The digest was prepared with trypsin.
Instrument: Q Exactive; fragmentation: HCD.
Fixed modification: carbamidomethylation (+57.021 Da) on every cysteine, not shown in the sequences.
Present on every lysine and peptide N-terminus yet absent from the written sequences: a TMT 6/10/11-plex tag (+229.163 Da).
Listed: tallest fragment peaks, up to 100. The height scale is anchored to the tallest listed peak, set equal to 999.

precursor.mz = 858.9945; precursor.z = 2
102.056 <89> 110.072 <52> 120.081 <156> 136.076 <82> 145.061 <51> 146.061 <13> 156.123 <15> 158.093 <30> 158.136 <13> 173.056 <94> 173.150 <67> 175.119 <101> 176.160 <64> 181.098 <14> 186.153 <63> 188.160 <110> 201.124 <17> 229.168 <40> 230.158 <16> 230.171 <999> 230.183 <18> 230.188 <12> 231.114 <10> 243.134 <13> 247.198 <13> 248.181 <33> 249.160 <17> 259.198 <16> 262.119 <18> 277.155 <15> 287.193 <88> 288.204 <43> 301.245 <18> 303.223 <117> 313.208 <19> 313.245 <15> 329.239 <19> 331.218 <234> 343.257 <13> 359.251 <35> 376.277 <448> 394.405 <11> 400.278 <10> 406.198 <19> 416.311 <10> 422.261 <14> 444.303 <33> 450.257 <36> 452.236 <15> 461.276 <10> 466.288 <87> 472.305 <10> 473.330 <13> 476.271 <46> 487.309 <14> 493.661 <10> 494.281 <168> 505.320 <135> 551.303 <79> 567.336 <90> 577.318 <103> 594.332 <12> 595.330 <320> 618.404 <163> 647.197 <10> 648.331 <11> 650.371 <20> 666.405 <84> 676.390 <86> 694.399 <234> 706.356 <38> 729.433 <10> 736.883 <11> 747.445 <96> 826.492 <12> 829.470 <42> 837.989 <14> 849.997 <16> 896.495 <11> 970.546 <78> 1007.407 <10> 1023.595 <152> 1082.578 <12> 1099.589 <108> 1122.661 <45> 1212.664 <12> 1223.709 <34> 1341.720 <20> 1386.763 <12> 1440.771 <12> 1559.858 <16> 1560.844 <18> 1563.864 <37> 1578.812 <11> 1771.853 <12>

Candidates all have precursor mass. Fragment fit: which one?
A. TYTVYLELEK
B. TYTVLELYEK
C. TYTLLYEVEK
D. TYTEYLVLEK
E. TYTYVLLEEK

Which one? A, TYTVYLELEK. How many b and y ions does each candidate match? 16 for A, 12 for B, 11 for C, 12 for D and 12 for E.

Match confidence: very strong, 99%
Annotated peaks: 376.277 (y1) | 505.320 (y2) | 618.404 (y3) | 747.445 (y4) | 1023.595 (y6) | 1122.661 (y7) | 1223.709 (y8) | 1386.763 (y9) | 331.218 (b1) | 494.281 (b2) | 595.330 (b3) | 694.399 (b4) | 970.546 (b6) | 1099.589 (b7) | 1212.664 (b8) | 1341.720 (b9) | 359.251 (y1-17) | 487.309 (y2-18) | 729.433 (y4-18) | 476.271 (b2-18) | 577.318 (b3-18) | 676.390 (b4-18) | 303.223 (a1) | 466.288 (a2) | 567.336 (a3) | 666.405 (a4) | 849.997 (parent-18(2+)) | 201.124 (internal TV) | 243.134 (internal LE) | 249.160 (internal YL-28) | 277.155 (internal YL) | 406.198 (internal YLE) | 102.056 (E immonium) | 136.076 (Y immonium) | 230.171 (intact tag)